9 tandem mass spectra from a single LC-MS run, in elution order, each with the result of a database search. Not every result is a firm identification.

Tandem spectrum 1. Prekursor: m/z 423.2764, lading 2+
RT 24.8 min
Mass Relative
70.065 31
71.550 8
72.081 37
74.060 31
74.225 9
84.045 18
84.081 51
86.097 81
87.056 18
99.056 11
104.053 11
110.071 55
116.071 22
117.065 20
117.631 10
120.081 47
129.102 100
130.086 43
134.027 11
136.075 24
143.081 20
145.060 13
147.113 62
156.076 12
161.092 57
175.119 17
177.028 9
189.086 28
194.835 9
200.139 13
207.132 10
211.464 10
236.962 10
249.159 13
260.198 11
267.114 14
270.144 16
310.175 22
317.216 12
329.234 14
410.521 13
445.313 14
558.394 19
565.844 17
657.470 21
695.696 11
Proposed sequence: TSVIKGIK
Confidence: 99%
Annotated peaks:
imm(V)	72.081
a1+	74.060
imm(K-NH3)	84.081
imm(L/I)	86.097
y1-H2O+	129.102
y1-NH3+	130.086
y1+	147.113
a2+	161.092
b2+	189.086
y2+	260.198
b3-H2O+	270.144
y3+	317.216
y6++	329.234
y4+	445.313
y5+	558.394
y6+	657.470

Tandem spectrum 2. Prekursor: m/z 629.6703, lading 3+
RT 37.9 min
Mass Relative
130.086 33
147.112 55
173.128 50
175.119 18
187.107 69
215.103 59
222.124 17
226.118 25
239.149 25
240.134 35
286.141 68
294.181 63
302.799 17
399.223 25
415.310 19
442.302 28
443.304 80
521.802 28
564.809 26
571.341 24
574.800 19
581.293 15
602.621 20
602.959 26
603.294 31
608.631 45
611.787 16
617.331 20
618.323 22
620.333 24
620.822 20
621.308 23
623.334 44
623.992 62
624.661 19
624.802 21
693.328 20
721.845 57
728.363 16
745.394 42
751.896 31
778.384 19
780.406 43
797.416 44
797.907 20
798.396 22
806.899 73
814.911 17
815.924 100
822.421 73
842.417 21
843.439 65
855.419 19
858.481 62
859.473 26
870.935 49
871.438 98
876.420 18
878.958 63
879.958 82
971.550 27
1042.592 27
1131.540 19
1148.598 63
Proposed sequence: KQAGPASVPLRTEEEFK
Confidence: 90%
Annotated peaks:
y1-NH3+	130.086
y1+	147.112
internal-AGP	226.118
b2-H2O+	239.149
b2-NH3+	240.134
y2+	294.181
y9++	574.800
precursor-NH3+++	623.992
y13++	751.896
y14++	780.406
b15++	797.416
y15++	815.924
y16-NH3++	871.438
y16++	879.958
y9+	1148.598

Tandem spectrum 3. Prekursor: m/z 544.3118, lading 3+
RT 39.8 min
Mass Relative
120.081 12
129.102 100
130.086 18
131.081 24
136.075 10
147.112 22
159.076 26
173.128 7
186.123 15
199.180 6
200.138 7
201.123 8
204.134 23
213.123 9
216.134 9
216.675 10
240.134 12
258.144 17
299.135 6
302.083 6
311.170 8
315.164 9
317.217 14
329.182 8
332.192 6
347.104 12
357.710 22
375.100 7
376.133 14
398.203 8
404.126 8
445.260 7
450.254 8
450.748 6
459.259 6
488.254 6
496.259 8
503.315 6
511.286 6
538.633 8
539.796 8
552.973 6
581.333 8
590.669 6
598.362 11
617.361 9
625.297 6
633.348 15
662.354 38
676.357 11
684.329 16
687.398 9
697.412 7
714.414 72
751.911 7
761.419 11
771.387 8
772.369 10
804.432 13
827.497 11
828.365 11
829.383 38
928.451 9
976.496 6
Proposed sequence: KEMVTSKLPNSVLGK
Confidence: 99%
Annotated peaks:
y1-H2O+	129.102
y1-NH3+	130.086
y1+	147.112
y2-H2O+	186.123
y2+	204.134
b2-H2O+	240.134
b2+	258.144
internal-PNS	299.135
y3+	317.217
y7++	357.710
internal-PNSV	398.203
b8-H2O++	450.254
b8-NH3++	450.748
b8++	459.259
b4+	488.254
y5+	503.315
internal-PNSVL	511.286
precursor-NH3+++	538.633
y6+	617.361
y13++	687.398
y7+	714.414
y14++	751.911
b7+	804.432
y8+	827.497

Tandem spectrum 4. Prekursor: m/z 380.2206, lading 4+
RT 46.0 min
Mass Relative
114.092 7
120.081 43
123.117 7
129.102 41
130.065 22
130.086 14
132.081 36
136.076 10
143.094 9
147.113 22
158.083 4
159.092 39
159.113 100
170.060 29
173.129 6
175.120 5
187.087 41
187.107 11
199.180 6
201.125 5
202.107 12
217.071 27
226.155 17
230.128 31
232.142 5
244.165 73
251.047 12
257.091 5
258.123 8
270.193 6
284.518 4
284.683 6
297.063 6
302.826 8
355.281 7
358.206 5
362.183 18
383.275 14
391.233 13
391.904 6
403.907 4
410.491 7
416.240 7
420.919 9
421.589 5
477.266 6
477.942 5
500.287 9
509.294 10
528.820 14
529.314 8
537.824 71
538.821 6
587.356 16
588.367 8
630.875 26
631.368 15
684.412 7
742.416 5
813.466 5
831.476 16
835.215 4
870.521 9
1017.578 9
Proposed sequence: AWSVARLSQKFPK
Confidence: 99%
Annotated peaks:
imm(F)	120.081
y1-H2O+	129.102
y1-NH3+	130.086
y1+	147.113
imm(W)	159.092
y2-H2O+	226.155
a2+	230.128
y2+	244.165
b2+	258.123
y3+	391.233
y10+++	391.904
y11+++	420.919
y9-H2O++	528.820
y9-NH3++	529.314
y9++	537.824
y10++	587.356
y11++	630.875

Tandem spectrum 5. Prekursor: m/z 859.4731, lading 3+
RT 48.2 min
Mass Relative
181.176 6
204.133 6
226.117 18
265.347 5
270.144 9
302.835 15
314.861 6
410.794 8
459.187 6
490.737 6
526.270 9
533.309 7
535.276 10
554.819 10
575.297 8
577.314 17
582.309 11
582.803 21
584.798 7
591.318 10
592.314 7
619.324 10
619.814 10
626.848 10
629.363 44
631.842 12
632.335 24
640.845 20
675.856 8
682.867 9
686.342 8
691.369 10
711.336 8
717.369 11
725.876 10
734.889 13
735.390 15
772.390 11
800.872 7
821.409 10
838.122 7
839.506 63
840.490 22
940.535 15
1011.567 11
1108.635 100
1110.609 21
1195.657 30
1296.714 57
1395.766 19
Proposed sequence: QTEREKPQALVTSPATPLPAGSGIK
Confidence: 90%
Annotated peaks:
internal-PQ	226.117
internal-PAT	270.144
b8-NH3++	490.737
b9-NH3++	526.270
y12++	554.819
b10-H2O++	582.309
b10-NH3++	582.803
b10++	591.318
y7+	629.363
b11-H2O++	631.842
b11-NH3++	632.335
b11++	640.845
b12-NH3++	682.867
b12++	691.369
b13-H2O++	725.876
b13++	734.889
b13++ iso1	735.390
b6+	772.390
y9+	839.506
y10+	940.535
y11+	1011.567
y12+	1108.635
y13+	1195.657
y14+	1296.714
y15+	1395.766

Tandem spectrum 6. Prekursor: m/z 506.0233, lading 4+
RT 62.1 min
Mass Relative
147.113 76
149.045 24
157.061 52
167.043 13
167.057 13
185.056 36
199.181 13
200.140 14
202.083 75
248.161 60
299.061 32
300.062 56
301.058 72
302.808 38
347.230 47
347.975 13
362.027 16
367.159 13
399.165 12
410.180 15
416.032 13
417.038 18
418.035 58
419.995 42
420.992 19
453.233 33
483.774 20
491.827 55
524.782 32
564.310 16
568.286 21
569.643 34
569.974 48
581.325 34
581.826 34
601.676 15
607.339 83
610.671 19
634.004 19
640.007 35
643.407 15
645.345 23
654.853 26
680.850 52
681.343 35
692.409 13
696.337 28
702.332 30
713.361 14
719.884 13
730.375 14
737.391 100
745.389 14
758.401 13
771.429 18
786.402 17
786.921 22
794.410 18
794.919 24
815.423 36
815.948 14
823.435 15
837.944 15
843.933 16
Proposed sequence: SNLNRQFLFRPWDVTK
Confidence: 99%
Annotated peaks:
y1+	147.113
b2-NH3+	185.056
b2+	202.083
y2+	248.161
y3+	347.230
internal-PWD	399.165
y8++	524.782
b5-NH3+	568.286
y13+++	569.643
y13+++ iso1	569.974
y9++	581.325
y9++ iso1	581.826
y14+++	607.339
y10++	654.853
b6-NH3+	696.337
y6+	745.389

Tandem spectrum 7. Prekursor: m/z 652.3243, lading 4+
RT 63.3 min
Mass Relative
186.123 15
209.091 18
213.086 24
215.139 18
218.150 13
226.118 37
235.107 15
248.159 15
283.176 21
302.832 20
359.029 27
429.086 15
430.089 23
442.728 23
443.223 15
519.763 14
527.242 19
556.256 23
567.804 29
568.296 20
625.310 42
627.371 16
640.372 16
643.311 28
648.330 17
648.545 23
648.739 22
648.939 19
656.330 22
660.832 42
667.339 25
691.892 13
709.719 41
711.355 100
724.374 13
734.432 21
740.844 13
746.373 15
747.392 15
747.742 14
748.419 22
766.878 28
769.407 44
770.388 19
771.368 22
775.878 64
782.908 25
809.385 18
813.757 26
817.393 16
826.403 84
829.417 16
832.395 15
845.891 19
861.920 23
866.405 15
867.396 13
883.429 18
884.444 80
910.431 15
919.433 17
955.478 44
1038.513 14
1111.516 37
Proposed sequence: LQRELEDATETADAMNREVSSLK
Confidence: 90%
Annotated peaks:
b7++	442.728
b9-H2O++	519.763
y10++	567.804
y11++	625.310
b5+	640.372
y12++	660.832
y13++	711.355
y14-H2O++	766.878
b6+	769.407
y14++	775.878
y15-H2O++	817.393
y15++	826.403
y16++	861.920
b7+	884.444
y17-H2O++	910.431
y17++	919.433
b8+	955.478
b9-H2O+	1038.513

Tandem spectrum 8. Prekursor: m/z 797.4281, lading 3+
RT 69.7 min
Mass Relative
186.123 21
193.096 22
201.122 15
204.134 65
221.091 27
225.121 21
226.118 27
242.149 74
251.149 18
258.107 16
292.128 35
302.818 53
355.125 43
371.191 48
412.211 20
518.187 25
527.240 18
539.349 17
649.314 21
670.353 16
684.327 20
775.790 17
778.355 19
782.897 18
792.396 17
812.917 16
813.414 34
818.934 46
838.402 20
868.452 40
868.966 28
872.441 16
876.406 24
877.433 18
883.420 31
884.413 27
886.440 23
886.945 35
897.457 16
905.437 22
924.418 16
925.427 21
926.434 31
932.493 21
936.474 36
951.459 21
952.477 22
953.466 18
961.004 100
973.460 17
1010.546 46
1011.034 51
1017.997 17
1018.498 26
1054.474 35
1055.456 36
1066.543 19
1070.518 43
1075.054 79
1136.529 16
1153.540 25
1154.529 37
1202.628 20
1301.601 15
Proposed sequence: LQEVGQVSVSLQRAVGDFQTTK
Confidence: 60%
Annotated peaks:
b2-NH3+	225.121
b2+	242.149
b3+	371.191
y15++	818.934
y8-H2O+	877.433
y17++	932.493
y18++	961.004
y19++	1010.546
y20-NH3++	1066.543
y20++	1075.054

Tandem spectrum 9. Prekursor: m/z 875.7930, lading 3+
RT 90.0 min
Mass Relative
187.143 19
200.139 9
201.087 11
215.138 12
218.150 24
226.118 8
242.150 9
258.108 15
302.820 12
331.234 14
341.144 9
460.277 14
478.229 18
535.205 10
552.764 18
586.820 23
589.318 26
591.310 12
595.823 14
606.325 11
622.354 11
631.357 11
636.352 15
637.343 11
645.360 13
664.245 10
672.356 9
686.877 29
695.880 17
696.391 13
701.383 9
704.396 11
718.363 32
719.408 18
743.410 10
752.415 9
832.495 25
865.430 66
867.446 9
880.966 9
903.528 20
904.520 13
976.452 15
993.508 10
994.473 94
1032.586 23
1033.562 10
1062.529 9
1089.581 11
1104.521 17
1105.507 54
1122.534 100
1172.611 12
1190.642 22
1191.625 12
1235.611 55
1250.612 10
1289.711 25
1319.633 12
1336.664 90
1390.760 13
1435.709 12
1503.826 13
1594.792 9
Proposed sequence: KYADKLIAEGTVTLQEFEEEIAK
Confidence: 99%
Annotated peaks:
internal-TL-CO	187.143
y2-H2O+	200.139
internal-AE	201.087
internal-TL	215.138
y2+	218.150
internal-LQ	242.150
internal-QE	258.108
y3+	331.234
y4+	460.277
b4+	478.229
internal-EFEE	535.205
y9-H2O++	552.764
b11-H2O++	586.820
y5+	589.318
b11++	595.823
b5+	606.325
b12-H2O++	636.352
b12++	645.360
b13-H2O++	686.877
b13++	695.880
y6+	718.363
b6+	719.408
b14-H2O++	743.410
b14++	752.415
b7+	832.495
y7+	865.430
b16++	880.966
b8+	903.528
y8-H2O+	976.452
y8+	994.473
b9+	1032.586
b10+	1089.581
y9-H2O+	1104.521
y9-NH3+	1105.507
y9+	1122.534
b11+	1190.642
y10+	1235.611
b12+	1289.711
y11-NH3+	1319.633
y11+	1336.664
b13+	1390.760
b14+	1503.826

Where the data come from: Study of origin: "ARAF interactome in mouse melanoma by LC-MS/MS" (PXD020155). Taxonomy: Mus musculus. The sample: strain: NRAS-mutated mouse melanoma cells; material: cultured melanoma cells; medium: HAM F-12 with 10% fetal bovine serum; extract: anti-ARAF immunoprecipitation, on-bead tryptic digest. Enzymatic digestion was performed using trypsin. Acquired on Q Exactive HF-X with HCD.